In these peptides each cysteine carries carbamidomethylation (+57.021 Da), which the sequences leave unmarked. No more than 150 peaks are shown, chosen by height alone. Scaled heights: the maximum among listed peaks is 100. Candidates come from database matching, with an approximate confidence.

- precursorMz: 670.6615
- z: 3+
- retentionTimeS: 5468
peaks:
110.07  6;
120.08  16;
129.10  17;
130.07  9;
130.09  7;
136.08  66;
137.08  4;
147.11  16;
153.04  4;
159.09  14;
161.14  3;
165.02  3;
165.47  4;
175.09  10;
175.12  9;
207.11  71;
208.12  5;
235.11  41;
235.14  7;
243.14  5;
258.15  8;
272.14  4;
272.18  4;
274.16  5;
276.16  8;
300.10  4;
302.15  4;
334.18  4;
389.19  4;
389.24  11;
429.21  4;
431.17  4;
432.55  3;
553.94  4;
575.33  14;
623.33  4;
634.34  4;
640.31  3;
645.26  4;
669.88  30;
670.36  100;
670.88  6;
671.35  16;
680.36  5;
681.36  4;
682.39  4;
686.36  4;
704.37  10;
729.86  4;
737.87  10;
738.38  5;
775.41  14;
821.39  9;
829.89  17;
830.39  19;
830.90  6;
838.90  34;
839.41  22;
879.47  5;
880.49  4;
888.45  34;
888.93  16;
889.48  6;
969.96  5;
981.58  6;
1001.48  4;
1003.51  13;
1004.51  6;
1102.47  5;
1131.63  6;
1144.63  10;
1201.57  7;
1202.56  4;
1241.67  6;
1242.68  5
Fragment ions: 147.11 [y1 +K]; 276.16 [y2 +E]; 389.24 [y3 +L]; 575.33 [y4 +W]; 704.37 [y5 +E]; 775.41 [y6 +A]; 1003.51 [y8 +DL]; 1131.63 [y9 +K]; 623.33 [y10 2+ +N]; 680.36 [y11 2+ +N]; 737.87 [y12 2+ +D]; 838.90 [y13 2+ +W(ox)]; 888.45 [y14 2+ +V]; 969.96 [y15 2+ +Y]; 235.11 [b2 +AY]; 334.18 [b3 +V]; 129.10 [y1-H2O]; 130.09 [y1-NH3]; 258.15 [y2-H2O]; 130.07 [y2-NH3 2+]; 686.36 [y5-H2O]; 829.89 [y13-H2O 2+]; 207.11 [a2]; 243.14 [internal-LE]; 274.16 [internal-VW(ox)-CO]; 302.15 [internal-VW(ox)]; 136.08 [imm Y]; 159.09 [imm W]; 137.08 [imm Y isotope]; 208.12 [a2 isotope]; 830.39 [y13-H2O 2+ isotope]; 830.90 [y13-H2O 2+ 2nd isotope]; 839.41 [y13 2+ isotope]; 1004.51 [y8 isotope]
ID: AYVW(ox)DNNKDLAEWLEK
Assignment confidence: 90%
Next best: none close
PTMs: oxidation on W4
Intensity explained: 59%
Bonds covered: 14 of 15
Protein's organism: Homo sapiens
Order taken from the database: D9-L10

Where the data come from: Sample organism: Homo sapiens. Sample conditions: material: RNA pull-down eluate; treatment: bait: biotinylated antisense HILPS RNA (control). Proteins were digested with trypsin. Peptides were fragmented with HCD and the spectra were recorded on Q Exactive.